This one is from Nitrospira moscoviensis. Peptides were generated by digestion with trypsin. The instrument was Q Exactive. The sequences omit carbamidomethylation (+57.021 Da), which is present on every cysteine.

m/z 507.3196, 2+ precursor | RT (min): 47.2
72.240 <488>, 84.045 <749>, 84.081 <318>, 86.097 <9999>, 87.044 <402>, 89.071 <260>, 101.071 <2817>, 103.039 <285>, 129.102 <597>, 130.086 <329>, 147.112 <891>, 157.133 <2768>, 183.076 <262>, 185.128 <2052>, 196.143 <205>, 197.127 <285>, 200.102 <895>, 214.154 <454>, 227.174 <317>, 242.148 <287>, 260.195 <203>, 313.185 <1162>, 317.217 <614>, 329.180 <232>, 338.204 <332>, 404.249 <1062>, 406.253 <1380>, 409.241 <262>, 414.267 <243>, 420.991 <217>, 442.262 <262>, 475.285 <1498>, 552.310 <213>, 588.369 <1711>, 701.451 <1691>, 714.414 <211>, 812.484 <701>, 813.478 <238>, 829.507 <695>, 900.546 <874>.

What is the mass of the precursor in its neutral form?
With 1.00728 as the proton mass, (m/z − 1.00728) × 2 = 1012.625 Da.

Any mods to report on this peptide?
No, none.

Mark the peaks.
[(147.112, "y1"), (260.195, "y2"), (317.217, "y3"), (404.249, "y4"), (475.285, "y5"), (588.369, "y6"), (701.451, "y7"), (829.507, "y8"), (900.546, "y9"), (185.128, "b2"), (313.185, "b3"), (129.102, "y1-H2O"), (130.086, "y1-NH3"), (812.484, "y8-NH3"), (406.253, "y8-H2O^2+"), (442.262, "y9-NH3^2+"), (409.241, "b4-NH3"), (157.133, "a2"), (200.102, "int AQ"), (214.154, "int QL-CO"), (227.174, "int LL"), (242.148, "int QL"), (329.180, "int LASG"), (84.045, "Imm-Q-NH3"), (84.081, "Imm-K-NH3"), (86.097, "Imm-L/I"), (101.071, "Imm-Q")]

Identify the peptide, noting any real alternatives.
IAQLLASGLK
Confidence in the match: 99%

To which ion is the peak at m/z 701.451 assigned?
m/z 701.451 represents y7, namely the last 7 residues (LLASGLK), charge 1+.

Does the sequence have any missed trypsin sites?
Count: 0.

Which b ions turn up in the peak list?
b2 and b3.

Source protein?
Uncharacterized protein (NITMOv2_1641, A0A088ND26), residues 13 to 22.